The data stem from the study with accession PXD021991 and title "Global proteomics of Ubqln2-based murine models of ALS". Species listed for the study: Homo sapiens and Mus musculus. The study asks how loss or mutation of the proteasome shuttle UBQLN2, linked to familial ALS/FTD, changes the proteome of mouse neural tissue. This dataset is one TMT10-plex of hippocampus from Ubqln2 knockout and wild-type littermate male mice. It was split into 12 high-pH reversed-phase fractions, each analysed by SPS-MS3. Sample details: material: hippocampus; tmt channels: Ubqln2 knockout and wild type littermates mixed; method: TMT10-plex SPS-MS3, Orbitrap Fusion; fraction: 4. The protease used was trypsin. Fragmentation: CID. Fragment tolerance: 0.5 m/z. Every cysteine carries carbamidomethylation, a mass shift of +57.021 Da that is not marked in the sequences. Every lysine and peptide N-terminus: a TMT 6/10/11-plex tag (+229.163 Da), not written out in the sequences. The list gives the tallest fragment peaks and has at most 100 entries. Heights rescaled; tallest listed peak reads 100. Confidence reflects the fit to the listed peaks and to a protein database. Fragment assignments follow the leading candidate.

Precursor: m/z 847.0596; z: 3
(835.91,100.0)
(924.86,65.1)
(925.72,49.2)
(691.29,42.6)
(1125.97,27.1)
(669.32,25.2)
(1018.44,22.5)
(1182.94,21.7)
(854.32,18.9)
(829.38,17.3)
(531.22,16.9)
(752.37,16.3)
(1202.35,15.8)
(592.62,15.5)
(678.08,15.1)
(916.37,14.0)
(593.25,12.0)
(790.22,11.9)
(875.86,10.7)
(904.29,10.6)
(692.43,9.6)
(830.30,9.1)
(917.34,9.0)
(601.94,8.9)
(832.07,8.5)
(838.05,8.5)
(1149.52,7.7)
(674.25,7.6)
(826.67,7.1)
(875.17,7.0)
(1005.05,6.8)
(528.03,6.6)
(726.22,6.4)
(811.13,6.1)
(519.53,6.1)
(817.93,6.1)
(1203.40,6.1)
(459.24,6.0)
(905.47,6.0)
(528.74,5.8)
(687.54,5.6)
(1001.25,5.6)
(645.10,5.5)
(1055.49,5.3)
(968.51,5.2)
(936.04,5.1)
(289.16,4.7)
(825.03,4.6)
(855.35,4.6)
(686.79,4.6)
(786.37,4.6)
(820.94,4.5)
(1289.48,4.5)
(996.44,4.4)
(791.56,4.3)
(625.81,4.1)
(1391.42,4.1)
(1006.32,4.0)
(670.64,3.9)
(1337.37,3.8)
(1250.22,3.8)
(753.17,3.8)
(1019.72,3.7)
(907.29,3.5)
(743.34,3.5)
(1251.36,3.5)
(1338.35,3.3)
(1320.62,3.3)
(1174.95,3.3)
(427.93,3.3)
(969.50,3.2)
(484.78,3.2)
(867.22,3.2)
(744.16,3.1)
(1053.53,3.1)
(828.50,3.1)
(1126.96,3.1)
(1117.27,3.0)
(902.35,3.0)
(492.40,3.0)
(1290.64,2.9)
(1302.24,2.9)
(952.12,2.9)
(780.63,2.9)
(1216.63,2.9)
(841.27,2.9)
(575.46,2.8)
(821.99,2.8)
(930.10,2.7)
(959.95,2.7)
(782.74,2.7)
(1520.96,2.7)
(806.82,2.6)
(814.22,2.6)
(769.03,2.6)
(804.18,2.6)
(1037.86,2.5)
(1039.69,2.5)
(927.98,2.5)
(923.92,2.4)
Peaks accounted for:
289.16 → y2
531.22 → y4
691.29 → y5
790.22 → y6
904.29 → y7
1018.44 → y8
1149.52 → y9
625.81 → y10++
1337.37 → y11
786.37 → y13++
907.29 → y15++
936.04 → y16++
459.24 → b2
726.22 → b5
854.32 → b6
968.51 → b7
1055.49 → b8
1202.35 → b9
601.94 → b9++
1289.48 → b10
875.86 → b14++
924.86 → b15++
1125.97 → b18++
1182.94 → b19++
752.37 → b12-H2O++
669.32 → b4 or y11++
916.37 → b15-H2O++ or b15-NH3++
692.43 → y5 M+1
855.35 → b6 M+1
905.47 → y7 M+1
969.50 → b7 M+1
1203.40 → b9 M+1
1290.64 → b10 M+1
1338.35 → y11 M+1
Proposed peptide: DNPLGQNSFSTMNNVCNQNR (99%)
Formula: C99[13C]4H164N33[15N]O37S2 | Monoisotopic mass: 2538.1543 Da | Matched intensity: 48% | Bonds covered: 16 of 19 | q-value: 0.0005 | Organism: Mus musculus